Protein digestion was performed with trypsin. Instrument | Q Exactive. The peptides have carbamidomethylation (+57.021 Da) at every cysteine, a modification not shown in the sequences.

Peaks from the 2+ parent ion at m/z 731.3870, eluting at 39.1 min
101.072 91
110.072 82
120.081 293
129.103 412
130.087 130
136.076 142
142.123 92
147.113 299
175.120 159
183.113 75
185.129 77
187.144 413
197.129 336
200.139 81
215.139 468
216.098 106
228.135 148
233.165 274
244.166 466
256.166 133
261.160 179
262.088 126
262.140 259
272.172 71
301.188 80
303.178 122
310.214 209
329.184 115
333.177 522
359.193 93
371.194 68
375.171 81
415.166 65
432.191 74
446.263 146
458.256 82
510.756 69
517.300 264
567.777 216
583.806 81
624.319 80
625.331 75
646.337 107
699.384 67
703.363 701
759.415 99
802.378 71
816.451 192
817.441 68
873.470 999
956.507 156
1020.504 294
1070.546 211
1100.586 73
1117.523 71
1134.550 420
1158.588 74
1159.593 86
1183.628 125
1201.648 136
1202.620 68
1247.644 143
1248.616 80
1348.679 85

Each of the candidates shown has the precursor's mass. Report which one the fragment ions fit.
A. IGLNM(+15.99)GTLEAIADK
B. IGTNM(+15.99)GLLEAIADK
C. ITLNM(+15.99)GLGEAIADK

C
Matched b and y ions by option: 8 for A, 8 for B and 17 for C.

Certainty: confident
Fragment ions: 129.103 is y1-H2O; 130.087 is y1-NH3; 147.113 is y1; 185.129 is int(AI); 187.144 is a2; 197.129 is b2-H2O; 200.139 is int(LN-CO); 215.139 is b2; 228.135 is int(LN); 256.166 is int(AIA); 262.088 is int(NM(+15.99)); 262.140 is y2; 310.214 is b3-H2O; 329.184 is int(TLN); 333.177 is y3; 371.194 is int(LGEA); 375.171 is int(LNM(+15.99)); 432.191 is int(LNM(+15.99)G); 446.263 is y4; 510.756 is y10++; 517.300 is y5; 567.777 is y11++; 624.319 is y12++; 646.337 is y6; 699.384 is prec-CH4SO++; 703.363 is y7; 759.415 is b7; 816.451 is y8; 873.470 is y9; 956.507 is y10-CH4SO; 1020.504 is y10; 1070.546 is y11-CH4SO; 1117.523 is y11-NH3; 1134.550 is y11; 1183.628 is y12-CH4SO; 1348.679 is y13